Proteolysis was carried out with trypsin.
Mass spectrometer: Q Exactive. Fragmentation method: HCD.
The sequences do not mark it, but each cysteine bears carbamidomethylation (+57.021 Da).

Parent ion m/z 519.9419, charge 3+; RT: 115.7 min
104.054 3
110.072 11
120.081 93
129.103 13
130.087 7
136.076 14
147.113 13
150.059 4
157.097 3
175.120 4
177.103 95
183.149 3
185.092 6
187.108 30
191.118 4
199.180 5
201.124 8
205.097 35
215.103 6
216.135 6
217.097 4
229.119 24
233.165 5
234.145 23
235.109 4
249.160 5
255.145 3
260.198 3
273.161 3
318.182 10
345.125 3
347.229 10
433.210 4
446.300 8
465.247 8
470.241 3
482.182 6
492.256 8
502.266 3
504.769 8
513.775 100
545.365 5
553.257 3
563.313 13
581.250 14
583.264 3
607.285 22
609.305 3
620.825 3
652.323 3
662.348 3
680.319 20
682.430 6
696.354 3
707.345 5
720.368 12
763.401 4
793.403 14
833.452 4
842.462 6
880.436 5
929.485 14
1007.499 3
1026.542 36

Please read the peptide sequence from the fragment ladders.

Precursor m/z 519.9419 at 3+ works out to 1556.804 Da neutral mass.

From the C-terminus, the y series, with water plus one proton (19.018) as its origin:
y1 147.113: +128.095 = K
y2 234.145: +87.032 = S
y3 347.229: +113.084 = L/I
y4 446.300: +99.071 = V
y5 545.365: +99.065 = V
y6 682.430: +137.065 = H
y7 842.462: +160.032 = C(+57.02)
y8 929.485: +87.023 = S
y9 1026.542: +97.057 = P
Last y -> MH+ (whole peptide): 531.27 = an unresolved gap

The b ladder begins at 1.007 (a proton) and is read from the N-terminus:
b2 205.097: +204.090 = maybe F + G; order not shown
b3 318.182: +113.085 = L/I
b4 433.210: +115.028 = D

Joining the ladders at b 433.210 and y 1026.542: 99.07 = V

These steps get as far as [gap 204.090]LDVPSCHVVLSK, leaving the gaps open. Leu and Ile weigh the same, so both are written L.

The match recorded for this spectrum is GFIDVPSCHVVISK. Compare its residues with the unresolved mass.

Gap 204.090 -> GF (204.090)
The whole peptide comes to 1556.802 Da, against 1556.804 measured.

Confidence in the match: very strong, 99%
Explained peaks:
y9(2+)	513.775
a2	177.103
immonium F	120.081
y9	1026.542
b2	205.097
DV-28 internal	187.108
ID internal	229.119
y2	234.145
PSCHVV internal	680.319
y8	929.485
PSCHV internal	581.250
y1	147.113
y1-18	129.103
y10(2+)	563.313
immonium H	110.072
b3	318.182
y3	347.229
IS internal	201.124
y9-18(2+)	504.769
y8(2+)	465.247
y4	446.300
y1-17	130.087
y7	842.462
PS internal	185.092
PSCH internal	482.182
y2-18	216.135
y6	682.430
DV internal	215.103
y5	545.365
b4	433.210
PS-28 internal	157.097
PSC internal	345.125
y11(2+)	620.825